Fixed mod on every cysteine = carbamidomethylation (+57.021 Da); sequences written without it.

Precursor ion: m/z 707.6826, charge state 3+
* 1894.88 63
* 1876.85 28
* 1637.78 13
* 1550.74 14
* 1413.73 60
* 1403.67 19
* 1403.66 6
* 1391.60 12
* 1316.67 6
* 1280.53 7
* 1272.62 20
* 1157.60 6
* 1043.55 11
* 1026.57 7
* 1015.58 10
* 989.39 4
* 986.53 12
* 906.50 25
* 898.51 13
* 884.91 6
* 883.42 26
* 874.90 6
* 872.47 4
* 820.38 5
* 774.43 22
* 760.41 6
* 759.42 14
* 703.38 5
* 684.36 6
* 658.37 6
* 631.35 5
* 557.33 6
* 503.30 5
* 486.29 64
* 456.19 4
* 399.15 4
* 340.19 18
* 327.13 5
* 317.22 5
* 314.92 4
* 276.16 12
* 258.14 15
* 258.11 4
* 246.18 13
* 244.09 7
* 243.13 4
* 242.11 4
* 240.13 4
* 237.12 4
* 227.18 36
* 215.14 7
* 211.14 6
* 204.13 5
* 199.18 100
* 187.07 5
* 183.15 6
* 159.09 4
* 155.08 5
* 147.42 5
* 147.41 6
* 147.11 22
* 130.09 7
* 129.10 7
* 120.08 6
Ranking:
* LLEGASFMDNHFTTAPLEK: near certain, 99%
Monoisotopic mass: 2120.0248 Da
Error: +0.5 ppm
Bond coverage: 15 of 18
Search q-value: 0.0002
Measured neutral mass: 2120.026 Da
Order not fixed by the main ion series: G4-A5, P16-L17
Fragment annotation:
m/z 120.08: immonium F
m/z 129.10: y1-H2O
m/z 130.09: y1-NH3
m/z 147.11: y1
m/z 183.15: PL-CO internal
m/z 187.07: EG internal
m/z 199.18: a2
m/z 211.14: PL internal
m/z 215.14: LE-CO internal
m/z 227.18: b2
m/z 243.13: LE internal
m/z 258.11: EGA internal
m/z 258.14: y2-H2O
m/z 276.16: y2
m/z 340.19: PLE internal
m/z 486.29: y4
m/z 557.33: y5
m/z 658.37: y6
m/z 759.42: y7
m/z 874.90: y16-NH3++
m/z 883.42: y16++
m/z 906.50: y8
m/z 1043.55: y9
m/z 1157.60: y10
m/z 1272.62: y11
m/z 1403.66: y12
m/z 1550.74: y13
m/z 1637.78: y14
m/z 1876.85: y17-H2O
m/z 1894.88: y17

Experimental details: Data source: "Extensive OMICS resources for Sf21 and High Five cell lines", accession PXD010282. Organisms in this study: Spodoptera frugiperda and Trichoplusia ni. The enzyme used for digestion was trypsin. Fragments with a clear isotope pattern were recalculated as singly charged ions.